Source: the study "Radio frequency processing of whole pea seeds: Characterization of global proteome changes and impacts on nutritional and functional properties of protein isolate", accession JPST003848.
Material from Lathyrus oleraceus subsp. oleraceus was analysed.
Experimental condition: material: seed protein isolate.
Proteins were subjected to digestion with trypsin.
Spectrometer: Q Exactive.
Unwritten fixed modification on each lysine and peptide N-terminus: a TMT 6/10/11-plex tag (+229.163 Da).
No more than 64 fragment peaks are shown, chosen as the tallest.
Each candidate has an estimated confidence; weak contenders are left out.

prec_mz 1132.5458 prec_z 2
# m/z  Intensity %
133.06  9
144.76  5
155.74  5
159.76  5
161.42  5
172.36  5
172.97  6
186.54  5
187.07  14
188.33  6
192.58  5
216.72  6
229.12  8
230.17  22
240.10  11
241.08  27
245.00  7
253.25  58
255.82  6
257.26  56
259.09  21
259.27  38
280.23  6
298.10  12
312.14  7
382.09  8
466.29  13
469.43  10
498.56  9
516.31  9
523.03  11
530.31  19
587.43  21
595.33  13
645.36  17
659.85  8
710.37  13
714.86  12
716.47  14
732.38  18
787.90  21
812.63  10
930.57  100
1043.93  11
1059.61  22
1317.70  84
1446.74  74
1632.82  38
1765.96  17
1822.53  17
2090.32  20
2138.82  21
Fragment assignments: {"133.06": "y1 +N", "587.43": "b1 +K", "716.47": "b2 +E", "930.57": "b4 +VD", "1059.61": "b5 +E", "1317.70": "b7 +EE", "1446.74": "b8 +E", "787.90": "b9^2 +Q", "229.12": "y2-NH3", "714.86": "b8-H2O^2", "230.17": "whole tag"}
Call: KEVDEEEEQGEEEIN, 99%
PTMs: only the fixed ones
Theoretical neutral mass: 2263.0745 Da
Mass error: +1.1 ppm
Bonds covered: 8 of 14
From protein: Cupin type-1 domain-containing protein (KIW84_055587, A0A9D4WZ10)
Taxon: Pisum sativum
Observed mass: 2263.077 Da
Specificity: one end was not made by the enzyme
Order not fixed by the main ion series: V3-D4, G10-I14